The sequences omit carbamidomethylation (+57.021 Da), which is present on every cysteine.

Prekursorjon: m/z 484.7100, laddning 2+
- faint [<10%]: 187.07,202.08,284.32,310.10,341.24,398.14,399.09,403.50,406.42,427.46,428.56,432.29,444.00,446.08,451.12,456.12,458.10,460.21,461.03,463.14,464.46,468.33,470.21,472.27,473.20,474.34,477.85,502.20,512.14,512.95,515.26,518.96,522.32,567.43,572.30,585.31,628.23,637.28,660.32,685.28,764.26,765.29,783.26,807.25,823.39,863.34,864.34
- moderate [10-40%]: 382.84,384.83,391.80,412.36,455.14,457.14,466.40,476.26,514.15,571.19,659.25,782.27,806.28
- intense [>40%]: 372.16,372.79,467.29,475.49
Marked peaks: 310.10 y3, 457.14 y4, 514.15 y5, 571.19 y6, 628.23 y7, 685.28 y8, 782.27 y9, 187.07 b2, 341.24 b4, 398.14 b5, 455.14 b6, 512.14 b7, 659.25 b8, 806.28 b9, 863.34 b10, 764.26 y9-H2O, 475.49 parent-H2O(2+), 399.09 b5+i, 456.12 b6+i, 515.26 y5+i, 572.30 y6+i, 660.32 b8+i, 783.26 y9+i, 807.25 b9+i, 864.34 b10+i
Rank 1: GEPGGGGFFGS (0.99)
PTMs: none | Molecular formula: C43H57N11O15 | Calculated monoisotopic mass: 967.4036 Da | Bond coverage: 9 of 10 | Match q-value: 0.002 | Measured neutral mass: 967.405 Da

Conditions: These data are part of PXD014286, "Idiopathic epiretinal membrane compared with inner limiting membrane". The sample originates from Homo sapiens. Recorded for this sample: material: epiretinal membrane; clinical group: idiopathic epiretinal membrane. Digestion of the proteins employed trypsin. Instrument = Orbitrap Fusion; fragmentation = CID. Expect fragment mass errors of up to 0.5 m/z.